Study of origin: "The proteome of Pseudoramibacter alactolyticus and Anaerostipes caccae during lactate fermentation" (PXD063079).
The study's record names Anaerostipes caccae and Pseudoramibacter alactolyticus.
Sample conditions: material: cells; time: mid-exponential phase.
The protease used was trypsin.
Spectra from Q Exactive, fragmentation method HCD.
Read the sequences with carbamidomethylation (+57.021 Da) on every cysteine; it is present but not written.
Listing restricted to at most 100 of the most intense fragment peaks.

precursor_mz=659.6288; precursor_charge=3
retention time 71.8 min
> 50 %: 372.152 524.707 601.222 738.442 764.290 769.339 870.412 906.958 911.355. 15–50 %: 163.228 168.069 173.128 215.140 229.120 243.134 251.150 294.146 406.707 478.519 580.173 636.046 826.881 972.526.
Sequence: (pyro)-QSLEDLFLHFYGGDSHE
Match confidence: probable
Bond coverage: 5 of 16 | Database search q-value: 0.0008 | Species: Anaerostipes caccae | Neutral mass: 1975.865 Da | Order not fixed by the main ion series: Q1-L8, G12-D14, S15-E17
Explained peaks:
ion	m/z
b3-H2O	294.15
y3	372.15
y9++	524.71
y6	601.22
y7	764.29
y8	911.36